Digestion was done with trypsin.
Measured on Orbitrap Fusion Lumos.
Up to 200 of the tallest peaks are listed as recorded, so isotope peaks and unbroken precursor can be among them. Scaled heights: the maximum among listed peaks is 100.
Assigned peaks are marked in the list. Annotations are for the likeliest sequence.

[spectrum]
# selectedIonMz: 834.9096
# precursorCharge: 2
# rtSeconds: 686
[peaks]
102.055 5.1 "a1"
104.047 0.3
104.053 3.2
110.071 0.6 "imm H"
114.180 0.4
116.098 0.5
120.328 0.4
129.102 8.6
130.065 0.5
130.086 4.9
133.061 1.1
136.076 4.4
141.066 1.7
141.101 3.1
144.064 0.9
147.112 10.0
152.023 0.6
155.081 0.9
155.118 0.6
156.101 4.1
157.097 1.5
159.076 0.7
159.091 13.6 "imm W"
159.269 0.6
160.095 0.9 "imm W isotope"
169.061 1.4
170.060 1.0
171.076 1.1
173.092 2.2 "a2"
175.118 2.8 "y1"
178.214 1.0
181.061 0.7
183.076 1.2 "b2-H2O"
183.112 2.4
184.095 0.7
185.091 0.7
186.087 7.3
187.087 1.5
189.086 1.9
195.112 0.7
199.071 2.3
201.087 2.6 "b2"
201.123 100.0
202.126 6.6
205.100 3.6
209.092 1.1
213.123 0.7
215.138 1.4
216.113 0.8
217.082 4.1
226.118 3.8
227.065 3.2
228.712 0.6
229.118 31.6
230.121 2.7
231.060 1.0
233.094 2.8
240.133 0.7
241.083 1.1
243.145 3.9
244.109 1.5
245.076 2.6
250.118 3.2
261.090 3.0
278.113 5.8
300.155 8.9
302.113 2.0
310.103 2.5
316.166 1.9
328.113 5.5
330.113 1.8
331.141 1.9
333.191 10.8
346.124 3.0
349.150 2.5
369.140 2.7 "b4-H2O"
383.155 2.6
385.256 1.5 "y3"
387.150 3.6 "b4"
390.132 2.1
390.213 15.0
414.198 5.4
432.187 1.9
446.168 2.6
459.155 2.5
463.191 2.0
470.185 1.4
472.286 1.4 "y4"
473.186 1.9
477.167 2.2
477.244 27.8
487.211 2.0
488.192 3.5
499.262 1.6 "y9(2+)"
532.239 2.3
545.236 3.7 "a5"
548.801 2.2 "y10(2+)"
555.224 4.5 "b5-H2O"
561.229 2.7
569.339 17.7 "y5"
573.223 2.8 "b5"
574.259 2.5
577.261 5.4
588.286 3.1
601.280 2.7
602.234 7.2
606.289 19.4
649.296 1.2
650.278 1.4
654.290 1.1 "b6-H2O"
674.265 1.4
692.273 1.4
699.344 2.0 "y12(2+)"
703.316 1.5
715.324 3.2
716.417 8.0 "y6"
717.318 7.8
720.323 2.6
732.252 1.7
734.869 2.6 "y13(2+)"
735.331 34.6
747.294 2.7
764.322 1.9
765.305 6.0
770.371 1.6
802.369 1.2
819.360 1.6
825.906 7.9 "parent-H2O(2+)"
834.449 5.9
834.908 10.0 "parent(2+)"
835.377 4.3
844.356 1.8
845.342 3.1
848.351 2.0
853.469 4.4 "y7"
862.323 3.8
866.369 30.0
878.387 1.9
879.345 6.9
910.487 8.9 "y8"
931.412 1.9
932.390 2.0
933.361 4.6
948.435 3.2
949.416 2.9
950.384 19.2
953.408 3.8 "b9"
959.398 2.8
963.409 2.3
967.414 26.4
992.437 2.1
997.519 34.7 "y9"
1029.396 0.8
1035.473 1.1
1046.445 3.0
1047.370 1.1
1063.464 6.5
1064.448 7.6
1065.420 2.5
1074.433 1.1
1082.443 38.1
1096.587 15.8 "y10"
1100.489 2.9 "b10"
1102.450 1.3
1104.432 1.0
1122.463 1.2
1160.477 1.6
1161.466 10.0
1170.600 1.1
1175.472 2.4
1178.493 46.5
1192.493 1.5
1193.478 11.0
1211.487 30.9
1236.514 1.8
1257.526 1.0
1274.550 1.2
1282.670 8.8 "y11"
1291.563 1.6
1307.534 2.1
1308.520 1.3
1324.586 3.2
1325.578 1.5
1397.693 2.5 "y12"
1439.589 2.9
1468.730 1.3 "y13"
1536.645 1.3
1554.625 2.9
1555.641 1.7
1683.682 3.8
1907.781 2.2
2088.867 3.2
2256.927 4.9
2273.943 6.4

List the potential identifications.
EAADWVSGHFPSPIR
Certainty: near certain

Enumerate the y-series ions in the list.
y1, y3, y4, y5, y6, y7, y8, y9, y10, y11, y12 and y13.

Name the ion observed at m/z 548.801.
The ion observed at m/z 548.801 is y10(2+). It represents the last 10 residues (VSGHFPSPIR), charge 2+.

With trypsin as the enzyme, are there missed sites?
Missed sites: 0.